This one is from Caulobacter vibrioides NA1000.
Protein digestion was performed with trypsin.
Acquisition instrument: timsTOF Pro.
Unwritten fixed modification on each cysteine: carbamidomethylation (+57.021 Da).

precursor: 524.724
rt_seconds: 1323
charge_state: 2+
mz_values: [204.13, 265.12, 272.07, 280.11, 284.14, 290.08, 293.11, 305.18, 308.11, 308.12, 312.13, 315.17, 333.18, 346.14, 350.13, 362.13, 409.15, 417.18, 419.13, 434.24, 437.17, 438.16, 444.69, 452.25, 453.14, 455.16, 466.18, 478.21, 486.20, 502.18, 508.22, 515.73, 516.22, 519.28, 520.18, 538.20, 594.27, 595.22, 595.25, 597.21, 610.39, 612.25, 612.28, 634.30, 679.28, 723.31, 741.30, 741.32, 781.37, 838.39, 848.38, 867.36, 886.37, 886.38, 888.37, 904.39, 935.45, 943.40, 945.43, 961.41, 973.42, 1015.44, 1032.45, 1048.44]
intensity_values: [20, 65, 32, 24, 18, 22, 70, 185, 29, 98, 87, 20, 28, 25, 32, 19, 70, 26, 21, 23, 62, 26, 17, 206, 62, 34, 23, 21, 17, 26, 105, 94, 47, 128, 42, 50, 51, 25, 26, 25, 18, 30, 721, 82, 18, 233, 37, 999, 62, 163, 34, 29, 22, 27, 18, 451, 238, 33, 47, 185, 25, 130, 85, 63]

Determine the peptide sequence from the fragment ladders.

Taking the precursor at m/z 524.724 with its charge of 2+, we get a neutral mass of 1047.433 Da.

y series, read from the C-terminus, beginning at water plus a proton (19.018):
y2 204.13: +185.11 = possibly G + K
y3 305.18: +101.05 = T
y4 452.25: +147.07 = F
y5 612.28: +160.03 = C(+57.02)
y6 741.32: +129.04 = E
y7 904.39: +163.07 = Y
y8 961.41: +57.02 = G
Step from the final y ion to the whole peptide (MH+): 87.03 = S

b series, N-terminal end first, starting from the mass of a proton (1.007):
b? 308.12: +307.11 = possibly C(+57.02) + F
b? 437.17: +129.05 = E

What the steps support is SGYECFT[185.11]; they leave the rest open.

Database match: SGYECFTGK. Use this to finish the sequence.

GK weighs 185.116, for the gap of 185.11.
The whole peptide comes to 1047.433 Da, against 1047.433 measured.

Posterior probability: 99%
Annotation: y6+ at 741.32, y5+ at 612.28, y7+ at 904.39, y6-H2O+ at 723.31, y4+ at 452.25, y3+ at 305.18, y8+ at 961.41, b3+ at 308.12, int YE at 293.11, int CFT at 409.15, int YE-CO at 265.12, parent+ at 1048.44, int YEC at 453.14, b4+ at 437.17, y5-H2O+ at 594.27, int ECFT at 538.20, y8-H2O+ at 943.40, int EC-H2O at 272.07, int GYE at 350.13, int CF at 308.11, y7-H2O+ at 886.38, y5-NH3+ at 595.25, int CFTG at 466.18, y4-H2O+ at 434.24, int EC at 290.08, y2+ at 204.13
Probably co-isolated: NPGFDSVEGK (2+), giving y3+ at 333.18, y5+ at 519.28, y6+ at 634.30, y7+ at 781.37, y8+ at 838.39, y9+ at 935.45